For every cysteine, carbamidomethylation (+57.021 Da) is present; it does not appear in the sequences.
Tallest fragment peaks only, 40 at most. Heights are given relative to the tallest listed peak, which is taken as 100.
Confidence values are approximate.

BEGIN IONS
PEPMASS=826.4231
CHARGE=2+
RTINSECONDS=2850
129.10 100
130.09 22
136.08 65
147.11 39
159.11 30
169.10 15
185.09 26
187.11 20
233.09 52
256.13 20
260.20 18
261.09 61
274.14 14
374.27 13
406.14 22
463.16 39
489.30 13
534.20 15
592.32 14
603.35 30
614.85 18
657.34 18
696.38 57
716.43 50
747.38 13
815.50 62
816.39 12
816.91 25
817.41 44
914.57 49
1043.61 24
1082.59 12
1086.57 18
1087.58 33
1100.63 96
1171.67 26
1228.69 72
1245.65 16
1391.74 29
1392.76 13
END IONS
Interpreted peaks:
y1 +K	147.11
y3 +KV	374.27
y4 +D	489.30
y5 +N	603.35
y6 +L	716.43
y7 +V	815.50
y8 +V	914.57
y9 +E	1043.61
y10 +G	1100.63
y11 +A	1171.67
y12 +G	1228.69
y12++	614.85
y13 +Y	1391.74
y13++	696.38
b2 +EM	261.09
y1-H2O	129.10
y1-NH3	130.09
b3-H2O	406.14
b4-H2O	463.16
b5-H2O	534.20
a2	233.09
prec-H2O++	817.41
immonium Y	136.08
Interpretation: EMYGAGEVVLNDKVK
Estimated confidence: very strong, 99%
Alternative assignments: nothing close
PTMs: none; Molecular formula: C72H118N18O24S; Theoretical neutral mass: 1650.8287 Da; Matched intensity: 76%; Cleavages seen: 12 of 14; Order taken from the database: E1-M2, K13-V14

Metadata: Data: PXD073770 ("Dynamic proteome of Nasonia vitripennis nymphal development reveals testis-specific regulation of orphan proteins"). Species of origin: Nasonia vitripennis. The protease here was trypsin. Measured on Q Exactive HF.